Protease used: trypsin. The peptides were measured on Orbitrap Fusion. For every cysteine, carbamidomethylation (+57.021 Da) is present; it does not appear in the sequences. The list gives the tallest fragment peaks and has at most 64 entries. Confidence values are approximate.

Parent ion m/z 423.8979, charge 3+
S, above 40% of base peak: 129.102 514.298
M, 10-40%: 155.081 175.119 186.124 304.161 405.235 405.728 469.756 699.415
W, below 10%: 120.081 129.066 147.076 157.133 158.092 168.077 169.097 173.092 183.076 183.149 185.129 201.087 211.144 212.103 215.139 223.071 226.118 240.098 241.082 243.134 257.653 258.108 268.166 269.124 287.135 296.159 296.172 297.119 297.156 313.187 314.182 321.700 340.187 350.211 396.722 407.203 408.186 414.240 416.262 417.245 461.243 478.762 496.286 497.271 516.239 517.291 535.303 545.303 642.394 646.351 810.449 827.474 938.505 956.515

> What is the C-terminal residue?
R (arginine).

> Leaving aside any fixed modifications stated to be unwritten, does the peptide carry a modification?
Modifications to report: none.

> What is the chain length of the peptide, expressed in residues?
Residues: 11.

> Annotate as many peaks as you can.
y1 175.119
y2 304.161
y3 417.245
y4 514.298
y4++ 257.653
y5 642.394
y5++ 321.700
y6 699.415
y6++ 350.211
y7 827.474
y7++ 414.240
y8 956.515
y8++ 478.762
y9++ 535.303
b2 201.087
y1-NH3 158.092
y2-NH3 287.135
y4-H2O 496.286
y4-NH3 497.271
y5-NH3++ 313.187
y7-NH3 810.449
y7-H2O++ 405.235
y7-NH3++ 405.728
y8-H2O 938.505
y8-H2O++ 469.756
b2-H2O 183.076
b3-H2O 296.159
a2 173.092
internal-AL-CO 157.133
internal-PI-CO 183.149
internal-AL 185.129
internal-GK 186.124
internal-PI 211.144
internal-LE-CO 215.139
internal-EQ-H2O 240.098
internal-LE 243.134
internal-EQ 258.108
internal-QGK 314.182
internal-PIE 340.187

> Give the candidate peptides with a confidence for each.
{"EALEQGKPIER": "99%"}

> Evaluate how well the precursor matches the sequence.
Calculated m/z: 423.8981; error: -0.5 ppm.